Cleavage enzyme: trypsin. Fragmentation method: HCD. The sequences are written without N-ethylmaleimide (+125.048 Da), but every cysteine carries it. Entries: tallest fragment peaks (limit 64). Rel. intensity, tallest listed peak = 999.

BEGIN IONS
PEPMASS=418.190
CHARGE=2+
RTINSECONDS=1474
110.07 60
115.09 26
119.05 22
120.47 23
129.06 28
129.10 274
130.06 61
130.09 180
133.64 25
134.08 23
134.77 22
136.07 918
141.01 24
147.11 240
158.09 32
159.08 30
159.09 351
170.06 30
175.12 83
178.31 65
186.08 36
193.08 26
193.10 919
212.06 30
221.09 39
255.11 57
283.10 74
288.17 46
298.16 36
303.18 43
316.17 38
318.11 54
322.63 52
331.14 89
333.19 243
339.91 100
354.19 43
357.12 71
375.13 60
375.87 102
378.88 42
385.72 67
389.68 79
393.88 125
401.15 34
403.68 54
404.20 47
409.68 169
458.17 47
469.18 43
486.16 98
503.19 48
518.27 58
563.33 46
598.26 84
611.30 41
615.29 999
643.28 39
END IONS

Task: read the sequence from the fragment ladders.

At charge 2+, a precursor m/z of 418.190 gives a neutral mass of 834.365 Da.

Starting from water plus a proton (19.018), the y series reads from the C-terminus:
y1 147.11: +128.09 = K
y2 333.19: +186.08 = W
y4 518.27: +185.08 = a gap that fits A + N, or G + Q (order open)
y5 615.29: +97.02 = D(-18.01)
From the end of the y ladder to the whole peptide (MH+): 220.08 = a gap that fits G + Y (order open)

b series, read from the N-terminus, starting from a proton (1.007):
b2 221.09: +220.08 = a gap that fits G + Y (order open)
b3 318.11: +97.02 = D(-18.01)
b4 375.13: +57.02 = G
b5 503.19: +128.06 = Q
Gap from the last b ion to MH+ - H2O: 314.17 = a gap that fits K + W (order open)

Reading, N- to C-terminus: [220.08]D(-18.01)GQWK (unresolved stretches are given as masses).

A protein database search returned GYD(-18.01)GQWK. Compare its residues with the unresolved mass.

- GY: calculated 220.085, observed 220.08
The peptide's calculated mass is 834.366 Da.

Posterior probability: 90%
Fragment assignments: [(129.10, "y_1-H2O"), (130.09, "y_1-NH3"), (136.07, "immonium Y"), (147.11, "y_1"), (158.09, "internal GQ-CO"), (159.09, "immonium W"), (186.08, "internal GQ"), (193.10, "a_2"), (221.09, "b_2"), (283.10, "internal D(-18.01)GQ"), (316.17, "y_2-NH3"), (318.11, "b_3"), (333.19, "y_2"), (357.12, "b_4-H2O"), (375.13, "b_4"), (389.68, "y_6²⁺"), (409.68, "precursor-NH3²⁺"), (469.18, "internal D(-18.01)GQW"), (486.16, "b_5-NH3"), (503.19, "b_5"), (518.27, "y_4"), (598.26, "y_5-NH3"), (615.29, "y_5")]